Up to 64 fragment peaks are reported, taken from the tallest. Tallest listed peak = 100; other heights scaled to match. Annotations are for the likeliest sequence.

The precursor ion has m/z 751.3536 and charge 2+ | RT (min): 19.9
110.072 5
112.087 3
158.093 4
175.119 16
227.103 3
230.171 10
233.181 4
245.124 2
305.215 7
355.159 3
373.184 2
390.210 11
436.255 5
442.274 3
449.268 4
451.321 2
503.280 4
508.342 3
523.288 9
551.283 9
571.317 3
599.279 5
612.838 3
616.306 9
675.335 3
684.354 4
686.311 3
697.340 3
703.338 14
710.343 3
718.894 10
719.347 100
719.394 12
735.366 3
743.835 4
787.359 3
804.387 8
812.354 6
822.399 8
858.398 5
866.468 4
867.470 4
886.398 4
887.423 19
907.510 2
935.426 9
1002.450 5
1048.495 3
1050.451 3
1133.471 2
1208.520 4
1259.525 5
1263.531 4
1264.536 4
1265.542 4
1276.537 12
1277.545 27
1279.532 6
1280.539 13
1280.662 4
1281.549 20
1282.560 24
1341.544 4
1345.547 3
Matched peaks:
  887.423 y8-CH4SO
  175.119 y1
  703.338 y6
  390.210 y3
  551.283 b2
  523.288 a2
  616.306 y5
  804.387 y7
  822.399 b5-CH4SO
  305.215 tag ion
  599.279 y5-NH3
  1002.450 y9-CH4SO
  858.398 a5
  436.255 b1
  158.093 y1-NH3
  886.398 b5
  1048.495 b7-CH4SO
  355.159 PEQ internal
  112.087 immonium R-NH3
  735.366 b4-CH4SO
  686.311 y6-NH3
  787.359 y7-NH3
  245.124 y2-NH3
  373.184 y3-NH3
Interpretation: [TMTpro]-MDM[Oxidation]TSPEQSR 65%; else [TMTpro]-M[Oxidation]DMTSPEQSR 30%
Same sequence; the site is what is uncertain.
Protein's organism: Homo sapiens
Neutral mass: 1500.693 Da

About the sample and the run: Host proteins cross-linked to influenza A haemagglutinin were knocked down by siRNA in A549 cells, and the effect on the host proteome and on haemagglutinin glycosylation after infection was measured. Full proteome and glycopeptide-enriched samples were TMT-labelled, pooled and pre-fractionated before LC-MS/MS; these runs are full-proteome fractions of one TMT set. Sample conditions: organism: Homo sapiens; influenza A virus; strain: A549; material: cells; fraction: F13. The proteins had been digested by trypsin. Fragment ions were generated by HCD.